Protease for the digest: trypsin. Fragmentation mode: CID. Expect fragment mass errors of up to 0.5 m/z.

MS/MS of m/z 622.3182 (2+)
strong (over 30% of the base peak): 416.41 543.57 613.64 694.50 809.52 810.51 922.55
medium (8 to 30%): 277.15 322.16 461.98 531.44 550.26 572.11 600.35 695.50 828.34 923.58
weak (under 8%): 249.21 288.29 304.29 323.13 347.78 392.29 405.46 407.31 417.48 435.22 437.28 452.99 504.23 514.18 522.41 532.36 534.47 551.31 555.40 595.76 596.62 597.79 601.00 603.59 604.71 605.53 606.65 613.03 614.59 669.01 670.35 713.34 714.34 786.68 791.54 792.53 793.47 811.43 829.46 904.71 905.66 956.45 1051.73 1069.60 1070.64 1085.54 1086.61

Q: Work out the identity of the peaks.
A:
m/z 288.29: y2 +LR
m/z 416.41: y3 +K
m/z 531.44: y4 +D
m/z 694.50: y5 +Y
m/z 347.78: y5^2+
m/z 809.52: y6 +D
m/z 405.46: y6^2+
m/z 922.55: y7 +I
m/z 461.98: y7^2+
m/z 1085.54: y8 +Y
m/z 543.57: y8^2+
m/z 572.11: y9^2+ +G
m/z 322.16: b3 +TGY
m/z 435.22: b4 +I
m/z 550.26: b5 +D
m/z 713.34: b6 +Y
m/z 828.34: b7 +D
m/z 956.45: b8 +K
m/z 1069.60: b9 +L
m/z 791.54: y6-H2O
m/z 407.31: a4
m/z 613.64: precursor-H2O^2+
m/z 417.48: y3 iso1
m/z 551.31: b5 iso1
m/z 695.50: y5 iso1
m/z 714.34: b6 iso1
m/z 810.51: y6 iso1
m/z 829.46: b7 iso1
m/z 923.58: y7 iso1
m/z 1070.64: b9 iso1
m/z 1086.61: y8 iso1

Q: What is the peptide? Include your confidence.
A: TGYIDYDKLR
Probability: 99%